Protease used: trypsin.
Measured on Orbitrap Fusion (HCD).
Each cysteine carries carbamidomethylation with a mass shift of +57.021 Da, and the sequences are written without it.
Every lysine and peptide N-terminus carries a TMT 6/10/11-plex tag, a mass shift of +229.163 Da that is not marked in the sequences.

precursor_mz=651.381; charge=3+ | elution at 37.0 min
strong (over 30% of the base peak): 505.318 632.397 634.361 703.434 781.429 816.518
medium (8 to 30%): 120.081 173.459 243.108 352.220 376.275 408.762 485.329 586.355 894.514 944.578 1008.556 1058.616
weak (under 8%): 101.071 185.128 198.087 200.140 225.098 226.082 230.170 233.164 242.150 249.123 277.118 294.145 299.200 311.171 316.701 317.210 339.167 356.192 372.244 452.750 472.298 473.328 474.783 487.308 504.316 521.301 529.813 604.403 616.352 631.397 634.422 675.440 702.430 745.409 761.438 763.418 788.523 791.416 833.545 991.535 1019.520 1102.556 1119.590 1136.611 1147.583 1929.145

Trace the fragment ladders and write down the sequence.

In neutral form, the 3+ precursor at m/z 651.381 has a mass of 1951.121 Da.

y-ion ladder, read starting at the C-terminus, from H2O plus a proton (19.018):
y1 376.275: +357.257 = K(+229.16)
y2 505.318: +129.043 = E
y3 634.361: +129.043 = E
y4 781.429: +147.068 = F
y5 894.514: +113.085 = L/I
y6 1008.556: +114.042 = N
y7 1136.611: +128.055 = Q
MH+ exceeds the last y ion by 815.52, corresponding to residues left unassigned

b ladder, starting at 1.007 for a proton, read from the N-terminus:
b2 372.244: +371.237 = possibly A + A, after taking off the terminal +229.16
b3 485.329: +113.085 = L/I
b4 632.397: +147.068 = F
b5 703.434: +71.037 = A
b6 816.518: +113.084 = L/I
b7 944.578: +128.060 = Q
b8 1058.616: +114.038 = N

These steps get as far as <gap 371.237>LFALQNLFEEK, leaving the gaps open. Mass does not tell L from I, so L stands for either.

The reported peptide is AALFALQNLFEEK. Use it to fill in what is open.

Gap 371.237 -> [TMT6plex]-AA (371.237)
Peptide mass: 1951.118 Da (calculated).

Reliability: confident, 99%
Peak identities: y_1 at 376.275, y_2 at 505.318, y_3 at 634.361, y_4 at 781.429, y_5 at 894.514, y_6 at 1008.556, y_7 at 1136.611, b_2 at 372.244, b_3 at 485.329, b_4 at 632.397, b_5 at 703.434, b_6 at 816.518, b_7 at 944.578, b_8 at 1058.616, y_2-H2O at 487.308, y_3-H2O at 616.352, y_4-H2O at 763.418, y_6-NH3 at 991.535, y_7-NH3 at 1119.590, a_4 at 604.403, a_5 at 675.440, a_6 at 788.523, int. AL at 185.128, int. LQ at 242.150, int. QN at 243.108, int. FE-CO at 249.123, int. FE at 277.118, int. LQN at 356.192, imm. Q at 101.071, imm. F at 120.081, tag ion at 230.170